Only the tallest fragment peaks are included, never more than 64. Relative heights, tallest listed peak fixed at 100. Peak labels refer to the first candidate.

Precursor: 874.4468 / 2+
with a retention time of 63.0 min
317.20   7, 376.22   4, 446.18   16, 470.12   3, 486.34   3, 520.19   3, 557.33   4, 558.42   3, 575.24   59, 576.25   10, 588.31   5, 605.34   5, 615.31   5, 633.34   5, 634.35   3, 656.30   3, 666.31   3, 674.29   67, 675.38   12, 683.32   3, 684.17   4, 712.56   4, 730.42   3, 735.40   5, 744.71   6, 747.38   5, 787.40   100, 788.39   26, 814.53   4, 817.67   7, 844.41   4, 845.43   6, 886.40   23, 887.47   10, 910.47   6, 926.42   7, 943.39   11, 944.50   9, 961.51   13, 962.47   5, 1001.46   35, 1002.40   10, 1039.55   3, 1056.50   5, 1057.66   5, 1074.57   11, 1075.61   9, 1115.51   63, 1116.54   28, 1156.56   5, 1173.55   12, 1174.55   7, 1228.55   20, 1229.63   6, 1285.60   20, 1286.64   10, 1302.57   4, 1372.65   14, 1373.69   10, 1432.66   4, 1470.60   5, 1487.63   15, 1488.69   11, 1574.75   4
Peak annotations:
  317.20 y3 +AAR
  446.18 y4 +E
  575.24 y5 +E
  674.29 y6 +V
  787.40 y7 +L
  886.40 y8 +V
  1001.46 y9 +D
  1115.51 y10 +N
  1228.55 y11 +L
  1285.60 y12 +G
  1372.65 y13 +S
  1487.63 y14 +D
  376.22 b3 +LFD
  520.19 b5 +SG
  633.34 b6 +L
  747.38 b7 +N
  961.51 b9 +DV
  1074.57 b10 +L
  1173.55 b11 +V
  1302.57 b12 +E
  557.33 y5-H2O
  656.30 y6-H2O
  1470.60 y14-NH3
  615.31 b6-H2O
  730.42 b7-NH3
  844.41 b8-H2O
  845.43 b8-NH3
  943.39 b9-H2O
  1056.50 b10-H2O
  1156.56 b11-NH3
  605.34 a6
  576.25 y5 iso1
  675.38 y6 iso1
  788.39 y7 iso1
  887.47 y8 iso1
  962.47 b9 iso1
  1002.40 y9 iso1
  1075.61 b10 iso1
  1116.54 y10 iso1
  1174.55 b11 iso1
  1229.63 y11 iso1
  1286.64 y12 iso1
  1373.69 y13 iso1
  1488.69 y14 iso1
Peptide candidates: {"LFDSGLNDVLVEEAAR": "99%"}
Modifications: none | Molecular formula: C76H122N20O27 | Matched intensity: 89% | Bonds covered: 12 of 15 | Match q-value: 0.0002 | Taxon: Trypanosoma cruzi | Precursor neutral mass: 1746.879 Da

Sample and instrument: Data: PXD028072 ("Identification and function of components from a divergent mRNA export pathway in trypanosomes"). Sample origin: Trypanosoma cruzi Dm28c. The sample was digested using trypsin. Instrument | LTQ Orbitrap XL ETD. Fragment m/z values are accurate only to about 0.5.